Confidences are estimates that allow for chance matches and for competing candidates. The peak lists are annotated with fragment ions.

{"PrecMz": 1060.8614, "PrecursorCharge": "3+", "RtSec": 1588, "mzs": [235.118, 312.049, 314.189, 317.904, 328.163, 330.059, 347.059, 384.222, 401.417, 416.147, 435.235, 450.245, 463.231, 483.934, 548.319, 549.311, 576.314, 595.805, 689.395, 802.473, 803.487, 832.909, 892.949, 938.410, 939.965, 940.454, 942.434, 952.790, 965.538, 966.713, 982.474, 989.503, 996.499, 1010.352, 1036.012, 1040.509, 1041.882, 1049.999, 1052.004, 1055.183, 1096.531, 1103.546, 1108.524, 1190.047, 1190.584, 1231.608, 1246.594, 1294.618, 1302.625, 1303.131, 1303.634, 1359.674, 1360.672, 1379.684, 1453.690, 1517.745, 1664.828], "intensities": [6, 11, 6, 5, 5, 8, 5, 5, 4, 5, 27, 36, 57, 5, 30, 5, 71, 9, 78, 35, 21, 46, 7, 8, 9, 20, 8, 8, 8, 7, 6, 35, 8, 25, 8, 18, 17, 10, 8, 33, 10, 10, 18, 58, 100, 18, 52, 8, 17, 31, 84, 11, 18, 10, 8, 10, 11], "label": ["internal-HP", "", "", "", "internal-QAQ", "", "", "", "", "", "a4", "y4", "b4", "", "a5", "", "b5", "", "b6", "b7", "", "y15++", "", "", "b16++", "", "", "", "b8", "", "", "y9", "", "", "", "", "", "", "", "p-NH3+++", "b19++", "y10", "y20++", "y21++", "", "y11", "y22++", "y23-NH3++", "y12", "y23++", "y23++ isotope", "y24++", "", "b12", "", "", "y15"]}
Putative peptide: [-17.0265]-QLTHLLIYNNGEHPHQAQNPEVVDFAGR
Confidence in the match: strong, 90%
Chemical formula: C141H210N42O43; Monoisotopic mass: 3179.5537 Da; Precursor error: +2.7 ppm; Backbone bonds with an ion: 12 of 27; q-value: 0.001; Species: Caulobacter vibrioides

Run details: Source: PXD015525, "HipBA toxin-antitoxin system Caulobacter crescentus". This one is from Caulobacter vibrioides NA1000. The sample: strain: NA1000; material: cells; genotype: wild type; time: exponential phase; medium: PYE; extract: SCX fraction, IMAC phosphopeptide enrichment. enzyme=trypsin. How were the spectra acquired? On Q Exactive, using HCD.